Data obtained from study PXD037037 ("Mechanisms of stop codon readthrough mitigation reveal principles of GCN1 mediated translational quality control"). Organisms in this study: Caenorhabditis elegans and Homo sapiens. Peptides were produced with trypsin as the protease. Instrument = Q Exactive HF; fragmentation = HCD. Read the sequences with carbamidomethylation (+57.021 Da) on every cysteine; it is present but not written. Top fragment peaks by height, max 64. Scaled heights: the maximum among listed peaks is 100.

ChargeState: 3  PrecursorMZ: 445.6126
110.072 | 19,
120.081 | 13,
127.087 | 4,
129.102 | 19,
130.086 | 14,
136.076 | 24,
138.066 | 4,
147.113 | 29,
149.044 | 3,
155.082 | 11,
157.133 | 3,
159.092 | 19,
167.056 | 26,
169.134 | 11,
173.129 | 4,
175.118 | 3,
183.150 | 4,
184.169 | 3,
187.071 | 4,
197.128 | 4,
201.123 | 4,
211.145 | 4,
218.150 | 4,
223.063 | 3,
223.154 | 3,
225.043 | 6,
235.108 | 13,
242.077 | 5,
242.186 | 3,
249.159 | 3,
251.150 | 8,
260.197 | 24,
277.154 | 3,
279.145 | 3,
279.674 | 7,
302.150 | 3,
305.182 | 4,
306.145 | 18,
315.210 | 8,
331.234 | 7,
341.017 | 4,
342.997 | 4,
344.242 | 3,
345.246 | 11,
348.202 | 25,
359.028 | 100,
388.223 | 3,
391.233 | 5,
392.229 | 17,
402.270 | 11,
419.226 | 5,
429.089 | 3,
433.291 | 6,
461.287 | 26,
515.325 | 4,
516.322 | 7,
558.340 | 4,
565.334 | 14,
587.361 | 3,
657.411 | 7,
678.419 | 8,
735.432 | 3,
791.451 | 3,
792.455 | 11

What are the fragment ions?
y1 +K 147.11 | y2 +I 260.20 | y3 +A 331.23 | y4 +A 402.27 | y5 +Y 565.33 | y6 +I 678.42 | b2 +PL 211.15 | b3 +H 348.20 | b4 +L 461.29 | b5 +P 558.34 | b5^2 279.67 | b6 +V 657.41 | y1-18 129.10 | y1-17 130.09 | y2-18 242.19 | a2 183.15 | a4 433.29 | internal YAA 306.15 | internal IYAA 419.23 | imm(H) 110.07 | imm(Y) 136.08

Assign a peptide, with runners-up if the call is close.
1. PLHLPVIYAAIK, 99%

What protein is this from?
CHK kinase-like domain-containing protein (C29F7.2, O17621, Caenorhabditis elegans), residues 121 to 132.

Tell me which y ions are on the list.
y1, y2, y3, y4, y5 and y6.

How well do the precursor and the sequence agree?
Calc. m/z 445.6113, error +2.8 ppm.

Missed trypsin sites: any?
Zero missed sites.